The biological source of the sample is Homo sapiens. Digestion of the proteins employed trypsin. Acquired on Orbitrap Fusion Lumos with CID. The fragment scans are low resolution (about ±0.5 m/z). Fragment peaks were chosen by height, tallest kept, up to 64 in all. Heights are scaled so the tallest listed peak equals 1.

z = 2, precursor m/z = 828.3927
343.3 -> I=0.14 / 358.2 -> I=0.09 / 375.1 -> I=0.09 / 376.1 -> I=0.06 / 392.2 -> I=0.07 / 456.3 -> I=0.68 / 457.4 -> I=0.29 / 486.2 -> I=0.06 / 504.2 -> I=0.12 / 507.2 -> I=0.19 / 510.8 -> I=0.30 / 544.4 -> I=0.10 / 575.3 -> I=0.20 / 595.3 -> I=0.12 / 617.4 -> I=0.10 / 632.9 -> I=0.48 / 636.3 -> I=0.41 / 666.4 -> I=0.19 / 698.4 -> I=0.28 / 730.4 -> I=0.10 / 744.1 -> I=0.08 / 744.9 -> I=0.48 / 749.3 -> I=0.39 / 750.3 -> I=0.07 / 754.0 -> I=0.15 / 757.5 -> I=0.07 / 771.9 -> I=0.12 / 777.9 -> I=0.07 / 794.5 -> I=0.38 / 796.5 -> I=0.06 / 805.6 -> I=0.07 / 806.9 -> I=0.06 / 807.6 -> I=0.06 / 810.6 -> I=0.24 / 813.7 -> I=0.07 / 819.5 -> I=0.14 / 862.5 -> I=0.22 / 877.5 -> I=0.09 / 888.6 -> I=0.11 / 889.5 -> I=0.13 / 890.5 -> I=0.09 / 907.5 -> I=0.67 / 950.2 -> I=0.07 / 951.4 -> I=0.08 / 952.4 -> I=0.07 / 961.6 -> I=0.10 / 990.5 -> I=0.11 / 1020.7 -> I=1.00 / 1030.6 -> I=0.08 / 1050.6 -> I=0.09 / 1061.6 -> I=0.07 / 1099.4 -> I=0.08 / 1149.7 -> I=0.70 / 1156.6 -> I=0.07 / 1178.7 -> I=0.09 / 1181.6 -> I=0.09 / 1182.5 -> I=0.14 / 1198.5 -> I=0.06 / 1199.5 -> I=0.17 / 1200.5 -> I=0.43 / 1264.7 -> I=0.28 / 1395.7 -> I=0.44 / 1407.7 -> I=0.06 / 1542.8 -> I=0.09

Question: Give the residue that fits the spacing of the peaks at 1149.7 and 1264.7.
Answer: The residue matching the gap of 115.0 is aspartate (D), residue mass 115.0.

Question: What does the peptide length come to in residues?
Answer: The peptide is 12 residues long.

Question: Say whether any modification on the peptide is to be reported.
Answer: Yes, this peptide has a TMT 6/10/11-plex tag on the N-terminus.

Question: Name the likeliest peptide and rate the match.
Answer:
1. [TMT6plex]-SDYAQLLEDMQN | 0.99

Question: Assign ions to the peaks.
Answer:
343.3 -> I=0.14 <?> / 358.2 -> I=0.09 <?> / 375.1 -> I=0.09 <y3-NH3> / 376.1 -> I=0.06 <?> / 392.2 -> I=0.07 <y3> / 456.3 -> I=0.68 <?> / 457.4 -> I=0.29 <?> / 486.2 -> I=0.06 <?> / 504.2 -> I=0.12 <?> / 507.2 -> I=0.19 <y4> / 510.8 -> I=0.30 <?> / 544.4 -> I=0.10 <?> / 575.3 -> I=0.20 <?> / 595.3 -> I=0.12 <b3> / 617.4 -> I=0.10 <?> / 632.9 -> I=0.48 <?> / 636.3 -> I=0.41 <y5> / 666.4 -> I=0.19 <b4> / 698.4 -> I=0.28 <?> / 730.4 -> I=0.10 <?> / 744.1 -> I=0.08 <?> / 744.9 -> I=0.48 <?> / 749.3 -> I=0.39 <y6> / 750.3 -> I=0.07 <y6 13C> / 754.0 -> I=0.15 <?> / 757.5 -> I=0.07 <?> / 771.9 -> I=0.12 <?> / 777.9 -> I=0.07 <?> / 794.5 -> I=0.38 <b5> / 796.5 -> I=0.06 <?> / 805.6 -> I=0.07 <?> / 806.9 -> I=0.06 <?> / 807.6 -> I=0.06 <?> / 810.6 -> I=0.24 <?> / 813.7 -> I=0.07 <?> / 819.5 -> I=0.14 <precursor-H2O++> / 862.5 -> I=0.22 <y7> / 877.5 -> I=0.09 <?> / 888.6 -> I=0.11 <?> / 889.5 -> I=0.13 <b6-H2O> / 890.5 -> I=0.09 <?> / 907.5 -> I=0.67 <b6> / 950.2 -> I=0.07 <?> / 951.4 -> I=0.08 <?> / 952.4 -> I=0.07 <?> / 961.6 -> I=0.10 <?> / 990.5 -> I=0.11 <y8> / 1020.7 -> I=1.00 <b7> / 1030.6 -> I=0.08 <?> / 1050.6 -> I=0.09 <?> / 1061.6 -> I=0.07 <y9> / 1099.4 -> I=0.08 <?> / 1149.7 -> I=0.70 <b8> / 1156.6 -> I=0.07 <?> / 1178.7 -> I=0.09 <?> / 1181.6 -> I=0.09 <?> / 1182.5 -> I=0.14 <?> / 1198.5 -> I=0.06 <?> / 1199.5 -> I=0.17 <?> / 1200.5 -> I=0.43 <?> / 1264.7 -> I=0.28 <b9> / 1395.7 -> I=0.44 <b10> / 1407.7 -> I=0.06 <?> / 1542.8 -> I=0.09 <?>

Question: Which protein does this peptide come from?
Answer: V-type proton ATPase catalytic subunit A (ATP6V1A, P38606), residues 599 to 610.

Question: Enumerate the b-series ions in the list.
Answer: b3, b4, b5, b6, b7, b8, b9 and b10.

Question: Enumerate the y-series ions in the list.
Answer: y3, y4, y5, y6, y7, y8 and y9.

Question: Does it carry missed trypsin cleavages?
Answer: Missed cleavages: none.